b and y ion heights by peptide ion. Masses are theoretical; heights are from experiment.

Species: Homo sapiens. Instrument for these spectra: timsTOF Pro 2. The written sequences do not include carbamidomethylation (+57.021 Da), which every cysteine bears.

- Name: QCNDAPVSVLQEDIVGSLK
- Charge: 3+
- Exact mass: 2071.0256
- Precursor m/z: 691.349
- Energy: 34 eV
mz|RA (%)|Annotation
404.250|36.6|y4
503.319|100.0|y5
551.311|46.5|y10(2+)
589.203|53.2|b5
616.403|63.8|y6
731.430|54.0|y7
785.325|39.8|b7
860.472|55.1|y8
872.357|56.7|b8
971.425|42.5|b9
988.531|40.2|y9
1287.715|29.9|y12
$$$$

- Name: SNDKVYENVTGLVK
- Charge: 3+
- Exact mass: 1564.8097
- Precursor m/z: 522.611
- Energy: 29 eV
mz|RA (%)|Annotation
416.287|77.5|y4
517.334|100.0|y5
544.273|69.1|b5
616.403|55.5|y6
707.336|42.9|b6
730.446|47.1|y7
950.421|55.5|b8
$$$$

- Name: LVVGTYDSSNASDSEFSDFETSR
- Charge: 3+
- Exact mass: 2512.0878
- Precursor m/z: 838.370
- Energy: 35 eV
mz|RA (%)|Annotation
262.151|77.4|y2
312.228|59.7|b3
470.297|19.0|b5
494.722|52.6|y8(2+)
559.243|100.0|y9(2+)
639.310|25.2|y5
754.337|52.6|y6
841.369|70.8|y7
988.437|19.0|y8
1022.406|60.2|y18(2+)
1319.539|39.8|y11
$$$$

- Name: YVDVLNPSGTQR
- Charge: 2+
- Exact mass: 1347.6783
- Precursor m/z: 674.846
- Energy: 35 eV
mz|RA (%)|Annotation
263.139|23.0|b2
378.166|52.1|b3
404.225|16.7|y3
461.247|43.6|y4
477.234|34.2|b4
590.318|57.7|b5
645.331|100.0|y6
704.361|52.6|b6
759.374|27.6|y7
801.414|33.2|b7
872.458|35.4|y8
1046.515|33.4|b10
1086.554|29.4|y10
$$$$

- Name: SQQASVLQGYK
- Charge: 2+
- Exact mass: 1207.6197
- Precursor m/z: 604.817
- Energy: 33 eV
mz|RA (%)|Annotation
216.098|19.8|b2
344.156|19.8|b3
367.198|48.1|y3
415.194|52.6|b4
495.256|60.4|y4
502.226|32.8|b5
608.340|100.0|y5
714.378|39.6|b7
794.441|91.4|y7
865.478|24.6|y8
899.458|67.9|b9
993.536|30.6|y9
1121.595|11.6|y10
$$$$

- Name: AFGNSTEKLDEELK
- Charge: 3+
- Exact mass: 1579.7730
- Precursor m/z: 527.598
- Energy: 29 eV
mz|RA (%)|Annotation
219.113|5.3|b2
260.197|38.6|y2
276.134|32.3|b3
418.201|21.4|b8(2+)
518.282|18.9|y4
532.256|24.8|b10(2+)
552.793|32.5|y9(2+)
596.309|40.3|y10(2+)
633.309|21.9|y5
653.330|90.3|y11(2+)
681.841|100.0|y12(2+)
746.393|66.3|y6
755.375|69.4|y13(2+)
874.488|35.2|y7
1003.531|21.9|y8
1104.578|28.9|y9
1192.548|16.3|b11
$$$$

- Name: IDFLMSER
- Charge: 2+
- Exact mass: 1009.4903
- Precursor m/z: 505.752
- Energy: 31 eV
mz|RA (%)|Annotation
229.118|24.5|b2
304.162|8.0|y2
376.187|38.3|b3
391.194|43.3|y3
489.271|21.8|b4
522.234|100.0|y4
635.318|52.3|y5
782.387|28.3|y6
897.413|19.8|y7
$$$$

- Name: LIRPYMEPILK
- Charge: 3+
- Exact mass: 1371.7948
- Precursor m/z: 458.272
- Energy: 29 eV
mz|RA (%)|Annotation
260.197|95.8|y2
373.281|80.6|y3
383.277|82.0|b3
470.334|59.7|y4
480.329|55.5|b4
573.821|72.0|y9(2+)
599.376|77.7|y5
630.363|100.0|y10(2+)
643.393|58.3|b5
774.433|73.4|b6
903.476|70.6|b7
1000.528|44.6|b8
$$$$

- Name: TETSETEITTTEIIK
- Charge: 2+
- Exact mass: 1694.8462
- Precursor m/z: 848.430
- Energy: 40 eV
mz|RA (%)|Annotation
231.098|91.9|b2
332.145|75.8|b3
419.177|91.9|b4
502.324|43.0|y4
548.220|87.1|b5
603.371|55.4|y5
649.268|76.9|b6
704.419|94.6|y6
778.310|47.9|b7
805.467|93.0|y7
891.394|55.4|b8
918.551|33.3|y8
1047.593|23.1|y9
1093.490|65.0|b10
1148.641|100.0|y10
1277.683|16.7|y11
1364.716|36.0|y12
$$$$

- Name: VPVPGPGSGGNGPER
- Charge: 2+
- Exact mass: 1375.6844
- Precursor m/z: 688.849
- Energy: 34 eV
mz|RA (%)|Annotation
296.197|98.1|b3
629.300|75.9|y6
686.322|40.1|y7
691.377|74.1|b8
830.375|48.8|y9
927.428|59.3|y10
984.449|32.7|y11
1081.502|100.0|y12
1180.571|35.2|y13
$$$$

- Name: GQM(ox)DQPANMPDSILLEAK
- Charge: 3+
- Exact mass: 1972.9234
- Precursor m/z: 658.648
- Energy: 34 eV
mz|RA (%)|Annotation
493.282|51.9|y9(2+)
573.361|66.0|y5
576.208|44.3|b5
773.477|66.5|y7
858.341|77.3|b8
888.504|56.7|y8
985.556|75.7|y9
989.382|100.0|b9
1116.597|30.8|y10
1230.640|32.4|y11
$$$$

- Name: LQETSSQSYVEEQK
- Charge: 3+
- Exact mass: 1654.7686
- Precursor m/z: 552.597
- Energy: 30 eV
mz|RA (%)|Annotation
242.150|61.2|b2
371.193|75.5|b3
404.214|95.2|y3
472.240|68.7|b4
533.257|56.5|y4
559.272|96.6|b5
632.325|96.6|y5
646.304|58.5|b6
771.850|23.8|y13(2+)
774.363|79.6|b7
795.388|100.0|y6
882.420|90.5|y7
$$$$

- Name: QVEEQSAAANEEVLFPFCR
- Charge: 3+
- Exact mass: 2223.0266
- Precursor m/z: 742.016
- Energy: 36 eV
mz|RA (%)|Annotation
357.177|11.8|b3
420.215|22.1|y6(2+)
469.749|56.2|y7(2+)
486.219|44.1|b4
534.271|18.1|y8(2+)
579.271|100.0|y4
614.278|29.9|b5
701.310|33.8|b6
726.339|93.0|y5
772.347|44.4|b7
839.423|54.1|y6
843.384|19.9|b8
914.421|28.7|b9
938.492|17.5|y7
1028.464|18.1|b10
1067.534|19.6|y8
1286.550|28.1|b12
$$$$

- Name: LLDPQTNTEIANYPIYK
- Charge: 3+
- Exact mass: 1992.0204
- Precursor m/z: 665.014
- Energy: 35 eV
mz|RA (%)|Annotation
310.176|80.6|y2
342.202|69.1|b3
423.260|100.0|y3
520.313|69.6|y4
567.314|64.4|b5
683.376|57.1|y5
782.404|62.3|b7
797.419|68.1|y6
826.420|36.6|y14(2+)
868.456|55.0|y7
883.452|47.6|b8
883.933|55.5|y15(2+)
981.540|56.0|y8
1012.495|59.2|b9
1110.583|38.7|y9
1125.579|74.9|b10
1310.659|41.4|b12
$$$$